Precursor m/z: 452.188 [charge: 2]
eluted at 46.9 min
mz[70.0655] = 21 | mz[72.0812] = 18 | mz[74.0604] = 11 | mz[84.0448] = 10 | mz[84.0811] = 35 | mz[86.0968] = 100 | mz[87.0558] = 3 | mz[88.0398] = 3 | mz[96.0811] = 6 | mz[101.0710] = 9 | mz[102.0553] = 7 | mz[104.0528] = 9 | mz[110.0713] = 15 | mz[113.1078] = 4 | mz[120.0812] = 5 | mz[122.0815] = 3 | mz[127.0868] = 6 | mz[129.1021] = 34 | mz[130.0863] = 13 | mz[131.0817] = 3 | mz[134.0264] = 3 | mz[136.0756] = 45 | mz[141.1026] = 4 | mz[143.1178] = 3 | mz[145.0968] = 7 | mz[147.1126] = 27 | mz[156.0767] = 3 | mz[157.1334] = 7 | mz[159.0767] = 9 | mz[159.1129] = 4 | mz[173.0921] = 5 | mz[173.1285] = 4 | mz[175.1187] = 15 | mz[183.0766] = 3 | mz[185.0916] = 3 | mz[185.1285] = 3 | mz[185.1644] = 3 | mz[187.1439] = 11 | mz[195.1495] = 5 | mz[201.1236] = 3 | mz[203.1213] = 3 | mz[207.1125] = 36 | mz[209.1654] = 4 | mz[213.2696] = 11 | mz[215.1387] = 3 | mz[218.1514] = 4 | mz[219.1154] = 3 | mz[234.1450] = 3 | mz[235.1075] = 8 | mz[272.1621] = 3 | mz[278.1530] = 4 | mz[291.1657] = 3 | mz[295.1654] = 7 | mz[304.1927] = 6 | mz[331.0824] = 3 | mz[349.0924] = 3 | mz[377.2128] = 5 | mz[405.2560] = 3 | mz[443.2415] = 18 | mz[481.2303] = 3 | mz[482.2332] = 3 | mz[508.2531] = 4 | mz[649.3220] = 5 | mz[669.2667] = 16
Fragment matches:
y1 +R	175.1187
y3 +TT	377.2128
y4 +M	508.2531
y5 +C(+58.01)	669.2667
b2 +AY	235.1075
a2	207.1125
immonium T	74.0604
immonium M	104.0528
immonium Y	136.0756
Plausible peptides:
#1 AYC(+58.01)MTTR - toss-up, 45%
Neutral mass: 902.361 Da

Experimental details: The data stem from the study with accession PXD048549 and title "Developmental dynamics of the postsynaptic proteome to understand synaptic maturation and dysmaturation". The study covers Callithrix jacchus and Mus musculus. Sample conditions: health: normal; time: adult; extract: postsynaptic density fraction. Digestion protease: trypsin. The measurements used Q Exactive HF-X as the mass spectrometer and HCD for fragmentation.